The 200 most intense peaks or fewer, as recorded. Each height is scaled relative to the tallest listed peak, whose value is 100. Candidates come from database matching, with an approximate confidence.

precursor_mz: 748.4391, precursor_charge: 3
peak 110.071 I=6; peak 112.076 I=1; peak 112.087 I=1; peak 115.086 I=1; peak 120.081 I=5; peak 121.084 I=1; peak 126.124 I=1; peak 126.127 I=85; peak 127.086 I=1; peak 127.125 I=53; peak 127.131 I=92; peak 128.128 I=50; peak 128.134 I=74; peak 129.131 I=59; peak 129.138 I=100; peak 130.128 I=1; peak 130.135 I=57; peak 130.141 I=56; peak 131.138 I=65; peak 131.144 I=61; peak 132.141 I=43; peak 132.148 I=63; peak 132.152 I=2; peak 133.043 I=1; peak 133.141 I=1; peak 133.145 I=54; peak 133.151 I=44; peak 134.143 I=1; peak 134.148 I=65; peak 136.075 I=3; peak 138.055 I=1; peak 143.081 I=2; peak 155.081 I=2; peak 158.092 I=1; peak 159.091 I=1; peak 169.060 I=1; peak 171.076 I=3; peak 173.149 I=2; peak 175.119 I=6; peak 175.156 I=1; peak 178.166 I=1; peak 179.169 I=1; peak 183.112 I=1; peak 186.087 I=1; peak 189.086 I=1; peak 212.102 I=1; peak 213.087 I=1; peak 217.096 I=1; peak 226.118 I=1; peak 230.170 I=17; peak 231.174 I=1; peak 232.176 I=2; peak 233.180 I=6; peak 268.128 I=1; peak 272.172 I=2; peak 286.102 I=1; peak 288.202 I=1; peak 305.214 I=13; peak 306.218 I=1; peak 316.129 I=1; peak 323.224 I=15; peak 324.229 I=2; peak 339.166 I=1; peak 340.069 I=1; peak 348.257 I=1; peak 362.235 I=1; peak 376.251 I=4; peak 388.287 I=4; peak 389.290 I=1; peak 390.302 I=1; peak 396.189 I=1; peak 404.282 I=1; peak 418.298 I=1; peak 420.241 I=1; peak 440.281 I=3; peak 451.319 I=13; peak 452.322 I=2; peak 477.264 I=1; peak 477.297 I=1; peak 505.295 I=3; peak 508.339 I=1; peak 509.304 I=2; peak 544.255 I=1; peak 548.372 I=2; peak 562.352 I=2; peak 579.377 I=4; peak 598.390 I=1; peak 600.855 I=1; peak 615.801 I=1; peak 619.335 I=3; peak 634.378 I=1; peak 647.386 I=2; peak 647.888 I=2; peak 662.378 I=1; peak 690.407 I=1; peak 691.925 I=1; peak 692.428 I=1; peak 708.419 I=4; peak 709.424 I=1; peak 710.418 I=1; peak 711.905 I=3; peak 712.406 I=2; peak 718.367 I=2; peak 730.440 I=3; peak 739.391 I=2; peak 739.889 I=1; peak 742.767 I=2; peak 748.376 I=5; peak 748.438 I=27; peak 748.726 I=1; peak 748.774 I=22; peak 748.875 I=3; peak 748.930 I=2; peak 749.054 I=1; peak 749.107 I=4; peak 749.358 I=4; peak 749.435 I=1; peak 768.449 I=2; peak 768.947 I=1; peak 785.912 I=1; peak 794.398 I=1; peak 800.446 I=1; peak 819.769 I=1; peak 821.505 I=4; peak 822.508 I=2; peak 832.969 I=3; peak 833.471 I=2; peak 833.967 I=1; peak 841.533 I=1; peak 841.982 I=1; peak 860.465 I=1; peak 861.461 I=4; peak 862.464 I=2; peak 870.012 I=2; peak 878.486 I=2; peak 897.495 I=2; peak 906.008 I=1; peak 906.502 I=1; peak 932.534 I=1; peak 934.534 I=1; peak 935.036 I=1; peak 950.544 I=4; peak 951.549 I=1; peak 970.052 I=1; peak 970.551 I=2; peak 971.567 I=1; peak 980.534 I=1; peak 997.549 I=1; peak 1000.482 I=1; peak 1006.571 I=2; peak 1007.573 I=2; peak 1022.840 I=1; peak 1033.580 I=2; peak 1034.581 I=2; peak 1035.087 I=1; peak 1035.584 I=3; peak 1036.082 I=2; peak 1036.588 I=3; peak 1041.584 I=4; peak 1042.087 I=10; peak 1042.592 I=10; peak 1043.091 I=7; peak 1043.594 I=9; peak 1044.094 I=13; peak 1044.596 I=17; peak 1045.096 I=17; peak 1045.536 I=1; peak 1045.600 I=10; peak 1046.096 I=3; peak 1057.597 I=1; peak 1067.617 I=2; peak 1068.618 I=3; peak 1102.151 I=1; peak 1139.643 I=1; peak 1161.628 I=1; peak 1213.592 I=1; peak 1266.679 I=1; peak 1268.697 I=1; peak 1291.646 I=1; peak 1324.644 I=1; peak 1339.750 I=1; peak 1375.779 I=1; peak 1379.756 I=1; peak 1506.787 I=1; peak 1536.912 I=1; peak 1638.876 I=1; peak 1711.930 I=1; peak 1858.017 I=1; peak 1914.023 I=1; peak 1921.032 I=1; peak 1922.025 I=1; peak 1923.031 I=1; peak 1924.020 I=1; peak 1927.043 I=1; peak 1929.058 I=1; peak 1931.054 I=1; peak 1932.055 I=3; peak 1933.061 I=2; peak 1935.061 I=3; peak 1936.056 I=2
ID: (+304.21)-AENELK(+304.21)ELEQK(+304.21)
Match confidence: 99%
Modifications: a TMTpro tag on the N-terminus, a TMTpro tag on K6 and a TMTpro tag on K11
Formula: C80[13C]21H170N18[15N]6O31
Precursor neutral mass: 2242.295 Da
Peak annotations:
- reporter, 126.124
- reporter, 126.127
- reporter, 127.125
- reporter, 127.131
- reporter, 128.128
- reporter, 128.134
- reporter, 129.131
- reporter, 129.138
- reporter, 130.128
- reporter, 130.135
- reporter, 130.141
- reporter, 131.138
- reporter, 131.144
- reporter, 132.141
- reporter, 132.148
- reporter, 132.152
- reporter, 133.141
- reporter, 133.145
- reporter, 133.151
- reporter, 134.143
- reporter, 134.148
- tag ion, 305.214
- tag ion 13C, 306.218
- a1, 348.257
- b1, 376.251
- y1, 451.319
- y1 13C, 452.322
- a2, 477.297
- b2, 505.295
- y2-NH3, 562.352
- y2, 579.377
- b3, 619.335
- b6^2, 647.386
- b6^2 13C, 647.888
- y3-H2O, 690.407
- y6^2, 691.925
- y6^2 13C, 692.428
- y3, 708.419
- y3 13C, 709.424
- b7^2, 711.905
- b7^2 13C, 712.406
- precursor-NH3^3, 742.767
- precursor^3, 748.438
- precursor^3 13C, 748.774
- b8^2, 768.449
- b8^2 13C, 768.947
- y4, 821.505
- y4 13C, 822.508
- b9^2, 832.969
- a5, 833.471
- b5, 861.461
- b5 13C, 862.464
- y9^2, 870.012
- y5-H2O, 932.534
- y10^2, 934.534
- y10^2 13C, 935.036
- y5, 950.544
- y5 13C, 951.549

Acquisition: The sample derives from Homo sapiens. The proteins underwent trypsin digestion. Acquisition details: instrument Orbitrap Exploris 480, fragmentation HCD.